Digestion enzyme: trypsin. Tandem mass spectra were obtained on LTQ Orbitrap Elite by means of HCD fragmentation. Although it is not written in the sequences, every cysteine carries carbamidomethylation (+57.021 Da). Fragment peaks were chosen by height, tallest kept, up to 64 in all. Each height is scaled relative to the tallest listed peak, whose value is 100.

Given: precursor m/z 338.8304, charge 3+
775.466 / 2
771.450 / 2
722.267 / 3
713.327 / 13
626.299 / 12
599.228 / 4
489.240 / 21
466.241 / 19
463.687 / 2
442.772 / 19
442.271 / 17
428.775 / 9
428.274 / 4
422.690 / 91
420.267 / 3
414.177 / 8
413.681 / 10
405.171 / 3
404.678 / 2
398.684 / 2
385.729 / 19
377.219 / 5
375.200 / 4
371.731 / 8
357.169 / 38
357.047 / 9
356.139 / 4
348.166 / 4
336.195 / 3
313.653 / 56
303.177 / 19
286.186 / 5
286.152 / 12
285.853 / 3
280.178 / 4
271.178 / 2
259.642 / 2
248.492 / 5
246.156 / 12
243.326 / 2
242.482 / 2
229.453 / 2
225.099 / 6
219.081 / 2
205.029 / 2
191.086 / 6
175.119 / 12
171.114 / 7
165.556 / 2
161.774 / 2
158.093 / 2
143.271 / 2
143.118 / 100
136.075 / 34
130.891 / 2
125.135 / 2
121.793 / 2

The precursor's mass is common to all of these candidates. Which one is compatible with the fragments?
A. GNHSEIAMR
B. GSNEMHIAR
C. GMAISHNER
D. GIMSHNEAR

Option D: GIMSHNEAR.

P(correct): 99%
Ions assigned: a2 = 143.118 | y7(2+) = 422.690 | y5(2+) = 313.653 | y6(2+) = 357.169 | y4 = 489.240 | y6 = 713.327 | y5 = 626.299 | y2 = 246.156 | y1 = 175.119 | y7-H2O(2+) = 413.681 | y7-NH3(2+) = 414.177 | b2 = 171.114 | int. MS-CO = 191.086 | int. SH = 225.099 | y3 = 375.200 | y6-H2O(2+) = 348.166 | int. MSH = 356.139 | int. MS = 219.081 | y1-NH3 = 158.093